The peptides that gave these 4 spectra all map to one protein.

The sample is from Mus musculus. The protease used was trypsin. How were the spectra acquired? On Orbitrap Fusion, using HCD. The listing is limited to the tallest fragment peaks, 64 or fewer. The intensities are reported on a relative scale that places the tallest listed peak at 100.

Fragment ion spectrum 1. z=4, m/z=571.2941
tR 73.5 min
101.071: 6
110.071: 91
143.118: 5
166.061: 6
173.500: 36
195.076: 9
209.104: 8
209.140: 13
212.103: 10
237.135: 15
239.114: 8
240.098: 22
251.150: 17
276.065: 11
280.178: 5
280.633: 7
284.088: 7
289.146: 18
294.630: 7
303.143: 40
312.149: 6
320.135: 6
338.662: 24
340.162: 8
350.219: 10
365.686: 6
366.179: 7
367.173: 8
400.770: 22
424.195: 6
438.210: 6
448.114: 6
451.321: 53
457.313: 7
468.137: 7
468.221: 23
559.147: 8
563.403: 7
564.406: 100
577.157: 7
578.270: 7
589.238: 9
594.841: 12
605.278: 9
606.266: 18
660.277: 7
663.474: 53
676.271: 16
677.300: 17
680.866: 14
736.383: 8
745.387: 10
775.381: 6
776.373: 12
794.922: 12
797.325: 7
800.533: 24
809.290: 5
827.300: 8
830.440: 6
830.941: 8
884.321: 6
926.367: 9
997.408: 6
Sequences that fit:
  QQTQHAVEGDC[Carbamidomethyl]DIHVLK[TMTpro], probability 99%
Fragment ions: 101.071 a(1); 110.071 immonium H; 209.104 int(HA); 209.140 int(HV-CO); 237.135 int(HV); 239.114 b(2)-H2O; 240.098 b(2)-NH3; 251.150 int(IH); 276.065 int(DC[Carbamidomethyl]); 303.143 b(5)-H2O²⁺; 312.149 b(5)²⁺; 338.662 b(6)-H2O²⁺; 340.162 b(3)-H2O; 350.219 int(IHV); 366.179 int(DIH); 367.173 int(TQH); 400.770 y(4)²⁺; 438.210 int(TQHA); 448.114 int(GDC[Carbamidomethyl]D); 451.321 y(1); 457.313 y(5)²⁺; 468.221 b(4)-H2O; 564.406 y(2); 594.841 y(7)²⁺; 605.278 b(5)-H2O; 606.266 b(5)-NH3; 663.474 y(3); 676.271 b(12)-H2O²⁺; 677.300 b(6)-NH3; 680.866 y(9)²⁺; 736.383 y(10)-H2O²⁺; 745.387 y(10)²⁺; 775.381 b(7)-H2O; 776.373 b(7)-NH3; 794.922 y(11)²⁺; 800.533 y(4); 830.440 y(12)²⁺; 830.941 y(12)²⁺ isotope

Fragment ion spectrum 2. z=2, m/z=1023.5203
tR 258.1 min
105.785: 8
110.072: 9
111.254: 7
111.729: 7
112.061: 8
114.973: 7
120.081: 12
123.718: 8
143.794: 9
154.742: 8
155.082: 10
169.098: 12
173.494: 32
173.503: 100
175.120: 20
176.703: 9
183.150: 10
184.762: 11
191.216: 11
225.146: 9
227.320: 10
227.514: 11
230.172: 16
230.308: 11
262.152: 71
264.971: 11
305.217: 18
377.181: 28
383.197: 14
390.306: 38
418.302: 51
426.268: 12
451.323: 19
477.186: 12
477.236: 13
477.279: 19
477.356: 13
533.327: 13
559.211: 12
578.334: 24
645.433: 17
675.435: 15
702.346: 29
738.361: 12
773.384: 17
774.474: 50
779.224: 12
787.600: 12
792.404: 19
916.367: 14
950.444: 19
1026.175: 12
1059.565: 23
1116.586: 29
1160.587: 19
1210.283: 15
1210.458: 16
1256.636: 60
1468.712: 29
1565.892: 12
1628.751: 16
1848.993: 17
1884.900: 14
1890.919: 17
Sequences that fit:
  [TMTpro]-LC[Carbamidomethyl]PDC[Carbamidomethyl]PLLAPLN[Deamidated]DSR, probability 95%
Fragment ions: 175.120 y(1); 262.152 y(2); 305.217 cleaved tag; 377.181 y(3); 390.306 a(1); 418.302 b(1); 578.334 b(2); 702.346 y(6); 773.384 y(7); 950.444 b(5); 1160.587 b(7); 1256.636 y(11); 1468.712 y(13); 1628.751 y(14)

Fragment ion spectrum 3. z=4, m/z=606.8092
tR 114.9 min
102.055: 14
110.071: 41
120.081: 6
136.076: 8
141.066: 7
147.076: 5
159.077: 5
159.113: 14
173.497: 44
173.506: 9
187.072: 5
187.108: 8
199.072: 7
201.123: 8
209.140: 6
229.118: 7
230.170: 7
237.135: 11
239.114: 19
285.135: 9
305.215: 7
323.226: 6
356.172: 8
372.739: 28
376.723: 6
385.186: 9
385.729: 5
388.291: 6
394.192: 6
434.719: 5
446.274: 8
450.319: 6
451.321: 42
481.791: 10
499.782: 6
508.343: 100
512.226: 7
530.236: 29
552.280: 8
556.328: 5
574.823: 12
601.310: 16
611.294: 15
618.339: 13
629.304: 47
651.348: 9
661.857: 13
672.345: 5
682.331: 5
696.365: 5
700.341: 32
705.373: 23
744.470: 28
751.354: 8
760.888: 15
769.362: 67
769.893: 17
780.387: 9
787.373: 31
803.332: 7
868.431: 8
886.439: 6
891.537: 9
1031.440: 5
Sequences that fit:
  HTFSGVASVESSSGEAFHVGK[TMTpro], probability 99%
Fragment ions: 102.055 immonium E; 110.071 immonium H; 120.081 immonium F; 141.066 int(AS-H2O); 159.077 int(AS); 159.113 int(SV-CO); 187.072 int(GE); 187.108 int(SV); 201.123 int(VE-CO); 209.140 int(HV-CO); 229.118 int(VE); 237.135 int(HV); 239.114 b(2); 285.135 int(FH); 305.215 cleaved tag; 356.172 int(AFH); 372.739 y(4)²⁺; 385.186 b(8)-H2O²⁺; 394.192 b(8)²⁺; 434.719 b(9)-H2O²⁺; 446.274 y(5)²⁺; 451.321 y(1); 481.791 y(6)²⁺; 508.343 y(2); 512.226 b(5)-H2O; 530.236 b(5); 574.823 y(8)²⁺; 601.310 a(6); 611.294 b(6)-H2O; 618.339 y(9)²⁺; 629.304 b(6); 661.857 y(10)²⁺; 672.345 a(7); 682.331 b(7)-H2O; 696.365 y(11)-H2O²⁺; 700.341 b(7); 705.373 y(11)²⁺; 744.470 y(4); 760.888 y(12)-H2O²⁺; 769.362 b(8)-H2O; 769.893 y(12)²⁺; 787.373 b(8); 868.431 b(9)-H2O; 886.439 b(9); 891.537 y(5)

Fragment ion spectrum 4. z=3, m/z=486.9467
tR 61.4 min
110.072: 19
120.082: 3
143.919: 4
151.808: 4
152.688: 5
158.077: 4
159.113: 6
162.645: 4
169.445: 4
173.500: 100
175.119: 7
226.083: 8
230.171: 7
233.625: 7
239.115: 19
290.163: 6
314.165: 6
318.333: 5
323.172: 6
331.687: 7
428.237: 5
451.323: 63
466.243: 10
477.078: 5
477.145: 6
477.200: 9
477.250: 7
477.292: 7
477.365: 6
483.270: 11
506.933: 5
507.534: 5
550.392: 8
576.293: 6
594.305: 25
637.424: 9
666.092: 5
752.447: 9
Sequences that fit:
  HTLNQIDSVK[TMTpro], probability 99%
Fragment ions: 110.072 immonium H; 233.625 b(4)²⁺; 239.115 b(2); 451.323 y(1); 466.243 b(4); 550.392 y(2); 576.293 b(5)-H2O; 594.305 b(5); 637.424 y(3); 752.447 y(4)

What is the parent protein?
Alpha-2-HS-glycoprotein (AHSG, P12763, Bos taurus).

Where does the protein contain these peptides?
HTLNQIDSVK (58-67), QQTQHAVEGDCDIHVLK (104-120), LCPDCPLLAPLNDSR (145-159), HTFSGVASVESSSGEAFHVGK (313-333).

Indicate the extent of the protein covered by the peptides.
Coverage by residue: 63 of 359 (18%).